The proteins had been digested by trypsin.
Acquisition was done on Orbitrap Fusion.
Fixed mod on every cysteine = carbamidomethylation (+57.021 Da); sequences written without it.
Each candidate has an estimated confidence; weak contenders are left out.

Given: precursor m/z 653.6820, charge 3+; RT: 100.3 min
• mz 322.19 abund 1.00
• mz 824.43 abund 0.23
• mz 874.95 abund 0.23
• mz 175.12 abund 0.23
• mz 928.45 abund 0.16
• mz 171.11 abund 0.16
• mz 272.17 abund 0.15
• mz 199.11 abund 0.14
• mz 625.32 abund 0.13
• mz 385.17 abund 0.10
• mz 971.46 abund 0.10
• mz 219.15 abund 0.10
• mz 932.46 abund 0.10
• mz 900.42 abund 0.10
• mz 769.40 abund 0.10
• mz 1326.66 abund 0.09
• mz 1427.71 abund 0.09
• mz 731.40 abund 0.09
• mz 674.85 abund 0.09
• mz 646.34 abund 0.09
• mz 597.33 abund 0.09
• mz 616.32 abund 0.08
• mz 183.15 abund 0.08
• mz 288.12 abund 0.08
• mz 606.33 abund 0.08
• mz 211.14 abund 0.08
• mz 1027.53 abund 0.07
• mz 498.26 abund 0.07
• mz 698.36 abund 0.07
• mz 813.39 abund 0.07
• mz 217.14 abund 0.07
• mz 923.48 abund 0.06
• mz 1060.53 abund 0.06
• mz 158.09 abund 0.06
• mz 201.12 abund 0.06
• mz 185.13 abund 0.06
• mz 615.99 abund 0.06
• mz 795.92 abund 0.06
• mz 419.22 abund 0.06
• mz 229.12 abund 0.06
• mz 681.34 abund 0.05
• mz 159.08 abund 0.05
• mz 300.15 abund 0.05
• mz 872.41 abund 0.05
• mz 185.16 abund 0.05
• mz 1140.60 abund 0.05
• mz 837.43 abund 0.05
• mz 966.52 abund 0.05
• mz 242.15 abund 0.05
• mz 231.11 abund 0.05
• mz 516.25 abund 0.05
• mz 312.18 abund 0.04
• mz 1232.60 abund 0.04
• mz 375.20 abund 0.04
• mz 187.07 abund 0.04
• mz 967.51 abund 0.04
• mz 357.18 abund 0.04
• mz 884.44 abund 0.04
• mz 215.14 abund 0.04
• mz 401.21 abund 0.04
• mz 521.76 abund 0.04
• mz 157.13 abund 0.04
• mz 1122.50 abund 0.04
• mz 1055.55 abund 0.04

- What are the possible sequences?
  * IPTGEIVPVTDRPFDFR	99%

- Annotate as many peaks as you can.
  158.09: y1-NH3
159.08: internal-TG
171.11: internal-PT-CO
175.12: y1
183.15: a2
187.07: internal-GE
199.11: internal-PT
201.12: internal-VT
211.14: b2
288.12: internal-TGE
300.15: internal-GEI
322.19: y2
385.17: internal-PTGE
419.22: y6++
498.26: b5
516.25: internal-DRPF
597.33: internal-PTGEIV
615.99: y16+++
616.32: y16+++ M+1
625.32: y10++
674.85: y11++
681.34: y5
731.40: y12++
795.92: y13++
824.43: y14++
837.43: y6
874.95: y15++
923.48: y16++
1232.60: y10-NH3